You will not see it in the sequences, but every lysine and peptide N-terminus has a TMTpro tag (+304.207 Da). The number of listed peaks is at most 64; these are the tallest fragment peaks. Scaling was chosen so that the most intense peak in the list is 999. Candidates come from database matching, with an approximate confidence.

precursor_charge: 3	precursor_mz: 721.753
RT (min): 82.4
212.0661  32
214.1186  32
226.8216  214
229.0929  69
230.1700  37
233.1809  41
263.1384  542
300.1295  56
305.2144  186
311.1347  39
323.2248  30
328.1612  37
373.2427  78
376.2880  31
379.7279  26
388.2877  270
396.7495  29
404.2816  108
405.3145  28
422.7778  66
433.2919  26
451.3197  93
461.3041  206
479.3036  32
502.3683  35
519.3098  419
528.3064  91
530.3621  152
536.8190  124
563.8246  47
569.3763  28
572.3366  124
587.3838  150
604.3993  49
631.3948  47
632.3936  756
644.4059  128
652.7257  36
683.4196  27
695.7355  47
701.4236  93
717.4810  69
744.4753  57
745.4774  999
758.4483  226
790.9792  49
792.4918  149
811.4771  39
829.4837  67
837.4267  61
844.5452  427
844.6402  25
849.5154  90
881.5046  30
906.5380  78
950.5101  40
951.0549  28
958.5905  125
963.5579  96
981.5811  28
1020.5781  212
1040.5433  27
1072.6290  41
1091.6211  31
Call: VDILVNNAGGGGPKPF (secure)
Mods: only the fixed ones; Chemical formula: C86[13C]14H161N21[15N]4O27; Theoretical neutral mass: 2162.2345 Da; Cleavages seen: 13 of 15; Neutral mass: 2162.237 Da
Ions assigned:
ion	m/z
int. VN	214.1186
int. NN	229.0929
y2	263.1384
int. NNA	300.1295
cleaved tag	305.2144
int. VNN	328.1612
a1	376.2880
y4++	396.7495
b1	404.2816
int. PK-CO	502.3683
b2	519.3098
int. PK	530.3621
int. GPK	587.3838
a3	604.3993
b3	632.3936
int. GGPK	644.4059
a4	717.4810
b4	745.4774
y4	792.4918
b5	844.5452
y5	849.5154
y6	906.5380
b14++	951.0549
b6	958.5905
y7	963.5579
y8	1020.5781
b7	1072.6290
y9	1091.6211

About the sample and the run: The peptides come from proteins digested with trypsin. Recorded on Orbitrap Fusion Lumos.